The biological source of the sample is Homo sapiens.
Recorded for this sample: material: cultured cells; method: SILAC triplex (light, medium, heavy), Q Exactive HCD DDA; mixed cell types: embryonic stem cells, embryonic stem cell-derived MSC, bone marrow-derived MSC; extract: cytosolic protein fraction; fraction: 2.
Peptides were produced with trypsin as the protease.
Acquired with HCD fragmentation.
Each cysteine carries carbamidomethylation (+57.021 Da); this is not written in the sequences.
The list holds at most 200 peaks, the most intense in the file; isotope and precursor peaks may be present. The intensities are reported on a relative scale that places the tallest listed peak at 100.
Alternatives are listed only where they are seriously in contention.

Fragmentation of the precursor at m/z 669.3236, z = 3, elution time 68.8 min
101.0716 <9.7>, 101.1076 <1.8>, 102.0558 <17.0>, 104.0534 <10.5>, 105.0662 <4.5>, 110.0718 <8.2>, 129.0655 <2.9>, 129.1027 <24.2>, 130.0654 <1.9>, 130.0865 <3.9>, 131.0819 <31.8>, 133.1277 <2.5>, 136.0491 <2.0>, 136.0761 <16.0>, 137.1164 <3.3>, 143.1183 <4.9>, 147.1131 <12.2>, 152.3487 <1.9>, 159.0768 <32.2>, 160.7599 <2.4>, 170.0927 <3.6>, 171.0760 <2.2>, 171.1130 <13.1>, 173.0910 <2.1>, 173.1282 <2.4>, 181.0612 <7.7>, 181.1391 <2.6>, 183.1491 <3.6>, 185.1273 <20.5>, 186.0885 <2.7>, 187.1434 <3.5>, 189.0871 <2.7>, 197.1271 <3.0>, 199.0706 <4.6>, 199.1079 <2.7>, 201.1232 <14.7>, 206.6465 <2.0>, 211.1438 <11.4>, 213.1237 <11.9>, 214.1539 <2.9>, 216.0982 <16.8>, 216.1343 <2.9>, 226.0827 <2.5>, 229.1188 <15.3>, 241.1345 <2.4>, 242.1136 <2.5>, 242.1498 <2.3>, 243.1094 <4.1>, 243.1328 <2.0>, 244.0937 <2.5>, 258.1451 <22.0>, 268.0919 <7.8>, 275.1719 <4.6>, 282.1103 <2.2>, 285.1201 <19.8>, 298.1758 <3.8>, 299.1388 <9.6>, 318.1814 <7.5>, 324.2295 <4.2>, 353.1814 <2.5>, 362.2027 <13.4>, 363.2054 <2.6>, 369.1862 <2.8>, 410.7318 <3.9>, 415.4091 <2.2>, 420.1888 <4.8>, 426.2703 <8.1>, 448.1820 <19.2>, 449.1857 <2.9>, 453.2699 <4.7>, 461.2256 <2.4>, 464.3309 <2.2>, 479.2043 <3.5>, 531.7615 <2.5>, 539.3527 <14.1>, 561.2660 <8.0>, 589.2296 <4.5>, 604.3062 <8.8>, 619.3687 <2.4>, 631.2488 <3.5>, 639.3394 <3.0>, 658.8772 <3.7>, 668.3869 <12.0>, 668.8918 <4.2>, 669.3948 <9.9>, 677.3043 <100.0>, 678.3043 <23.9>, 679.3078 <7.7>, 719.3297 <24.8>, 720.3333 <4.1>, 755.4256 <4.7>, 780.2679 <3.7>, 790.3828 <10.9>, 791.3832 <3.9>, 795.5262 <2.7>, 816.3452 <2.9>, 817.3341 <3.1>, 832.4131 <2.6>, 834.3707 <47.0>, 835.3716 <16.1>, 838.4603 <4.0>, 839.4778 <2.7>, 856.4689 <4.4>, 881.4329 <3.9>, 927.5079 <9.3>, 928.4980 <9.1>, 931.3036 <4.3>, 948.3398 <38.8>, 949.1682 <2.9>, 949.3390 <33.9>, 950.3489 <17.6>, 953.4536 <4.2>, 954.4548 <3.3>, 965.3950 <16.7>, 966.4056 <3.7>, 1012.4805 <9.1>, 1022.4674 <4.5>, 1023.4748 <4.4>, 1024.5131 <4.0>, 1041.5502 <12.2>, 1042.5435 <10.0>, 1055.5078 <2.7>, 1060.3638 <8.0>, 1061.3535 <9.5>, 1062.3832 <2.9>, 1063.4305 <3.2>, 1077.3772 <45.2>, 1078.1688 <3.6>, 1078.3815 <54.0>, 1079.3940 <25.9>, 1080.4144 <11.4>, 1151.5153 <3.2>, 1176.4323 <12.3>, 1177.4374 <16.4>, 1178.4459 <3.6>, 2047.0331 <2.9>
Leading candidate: KSPLIESTANMDN(deam)NQSQK (fairly high)
Monoisotopic mass: 2004.9422 Da | Explained intensity: 26% | Bond coverage: 13 of 17 | Organism: Homo sapiens | Order not fixed by the main ion series: K1-S2, P3-L4, E6-S7, N14-Q15
Fragment annotation: Imm-Q = 101.0716, a1 = 101.1076, Imm-E = 102.0558, Imm-M = 104.0534, y1-H2O = 129.1027, y1-NH3 = 130.0865, y1 = 147.1131, y3-NH3^2 = 173.0910, b2-NH3 = 199.1079, b2 = 216.1343, y2-NH3 = 258.1451, y2 = 275.1719, internal-SPL = 298.1758, internal-PLI = 324.2295, y3 = 362.2027, y3 isotope = 363.2054, b4 = 426.2703, internal-PLIE = 453.2699, b5 = 539.3527, y5 = 604.3062, y6 = 719.3297, y6 isotope = 720.3333, b7 = 755.4256, y7-H2O = 816.3452, y7-NH3 = 817.3341, y7 = 834.3707, y7 isotope = 835.3716, b8-H2O = 838.4603, b8 = 856.4689, b9 = 927.5079, y8 = 965.3950, y8 isotope = 966.4056, b10-NH3 = 1024.5131, b10 = 1041.5502